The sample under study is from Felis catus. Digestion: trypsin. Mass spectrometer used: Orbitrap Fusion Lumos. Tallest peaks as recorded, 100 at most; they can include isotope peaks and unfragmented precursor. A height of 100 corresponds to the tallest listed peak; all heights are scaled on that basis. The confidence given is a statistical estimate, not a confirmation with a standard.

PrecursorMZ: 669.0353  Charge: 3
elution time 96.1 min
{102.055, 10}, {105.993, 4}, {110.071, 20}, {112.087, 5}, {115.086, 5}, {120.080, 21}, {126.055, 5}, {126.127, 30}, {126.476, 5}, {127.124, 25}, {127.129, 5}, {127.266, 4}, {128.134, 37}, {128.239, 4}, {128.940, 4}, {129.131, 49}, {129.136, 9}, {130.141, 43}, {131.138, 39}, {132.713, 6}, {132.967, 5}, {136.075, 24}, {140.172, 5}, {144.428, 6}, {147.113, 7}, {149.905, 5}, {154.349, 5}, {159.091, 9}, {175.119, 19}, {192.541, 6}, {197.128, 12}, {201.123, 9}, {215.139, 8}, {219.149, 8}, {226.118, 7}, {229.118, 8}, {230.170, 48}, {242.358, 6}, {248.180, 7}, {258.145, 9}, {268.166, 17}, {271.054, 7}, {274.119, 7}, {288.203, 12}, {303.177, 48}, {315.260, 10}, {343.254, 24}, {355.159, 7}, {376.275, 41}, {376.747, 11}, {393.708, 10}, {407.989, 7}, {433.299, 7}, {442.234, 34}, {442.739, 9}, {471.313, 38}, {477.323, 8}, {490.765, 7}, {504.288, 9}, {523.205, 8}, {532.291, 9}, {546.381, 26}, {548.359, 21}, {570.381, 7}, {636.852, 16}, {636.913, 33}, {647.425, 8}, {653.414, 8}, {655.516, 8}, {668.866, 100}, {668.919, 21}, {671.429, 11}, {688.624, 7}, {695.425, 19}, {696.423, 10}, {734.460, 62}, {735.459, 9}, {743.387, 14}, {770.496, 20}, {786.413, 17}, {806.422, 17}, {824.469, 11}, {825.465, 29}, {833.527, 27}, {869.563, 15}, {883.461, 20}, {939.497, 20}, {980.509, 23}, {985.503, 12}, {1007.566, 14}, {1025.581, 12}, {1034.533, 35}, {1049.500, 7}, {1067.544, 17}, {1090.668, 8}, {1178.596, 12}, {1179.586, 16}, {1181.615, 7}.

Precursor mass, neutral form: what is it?
Subtract 1.00728 from the m/z and multiply the result by 3: 2004.084 Da.

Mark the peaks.
129.13 is reporter ion | 230.17 is whole tag | 130.14 is reporter ion | 131.14 is reporter ion | 471.31 is b(2) | 128.13 is reporter ion | 442.23 is y(8)²⁺ | 126.13 is reporter ion | 825.47 is b(5) | 127.12 is reporter ion | 343.25 is b(1) | 980.51 is y(9) | 883.46 is y(8) | 175.12 is y(1) | 786.41 is y(7) | 1067.54 is y(10) | 1007.57 is b(7)-H2O | 1025.58 is b(7) | 315.26 is a(1) | 393.71 is y(7)²⁺ | 102.06 is immonium E | 129.14 is reporter ion | 442.74 is y(8)²⁺ 13C | 355.16 is int. PQE | 490.77 is y(9)²⁺ | 127.13 is reporter ion | 112.09 is immonium R-NH3

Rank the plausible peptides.
- (tmt)-LQPQEISPPPTANLDR (99%)